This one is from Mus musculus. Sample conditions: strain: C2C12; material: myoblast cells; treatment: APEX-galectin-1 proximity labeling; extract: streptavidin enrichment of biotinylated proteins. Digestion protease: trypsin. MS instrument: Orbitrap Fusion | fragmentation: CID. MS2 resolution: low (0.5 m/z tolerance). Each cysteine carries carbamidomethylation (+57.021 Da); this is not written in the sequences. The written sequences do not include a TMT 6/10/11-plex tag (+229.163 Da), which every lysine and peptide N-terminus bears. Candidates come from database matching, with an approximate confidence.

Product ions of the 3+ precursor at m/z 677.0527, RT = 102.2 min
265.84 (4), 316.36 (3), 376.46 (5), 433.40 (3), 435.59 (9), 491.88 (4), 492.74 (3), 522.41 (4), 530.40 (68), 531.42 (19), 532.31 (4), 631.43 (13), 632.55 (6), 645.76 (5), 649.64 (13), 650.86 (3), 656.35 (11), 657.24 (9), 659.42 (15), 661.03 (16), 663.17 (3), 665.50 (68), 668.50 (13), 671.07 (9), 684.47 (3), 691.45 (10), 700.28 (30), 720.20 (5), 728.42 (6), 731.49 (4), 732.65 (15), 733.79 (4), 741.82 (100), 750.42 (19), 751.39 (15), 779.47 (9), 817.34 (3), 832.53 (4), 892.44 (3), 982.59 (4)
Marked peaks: {"y1 +K": 376.46, "y2 +G": 433.40, "y3 +P": 530.40, "y3 2+": 265.84, "y4 +T": 631.43, "y4 2+": 316.36, "y5 +T": 732.65, "b5": 684.47, "b7 2+ +NA": 435.59, "b8 +L": 982.59, "b8 2+": 491.88, "b11 2+ +SNN": 649.64, "b12 2+ +T": 700.28, "b13 2+ +T": 750.42, "b13-H2O 2+": 741.82, "y3 isotope": 531.42, "y4 isotope": 632.55, "y5 isotope": 733.79}
Candidates:
1. GNLAVNALSNNTTPGK | 90%
Mods: only the fixed ones
Intensity explained: 59%
Backbone bonds with an ion: 8 of 15
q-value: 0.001
Taxon: Mus musculus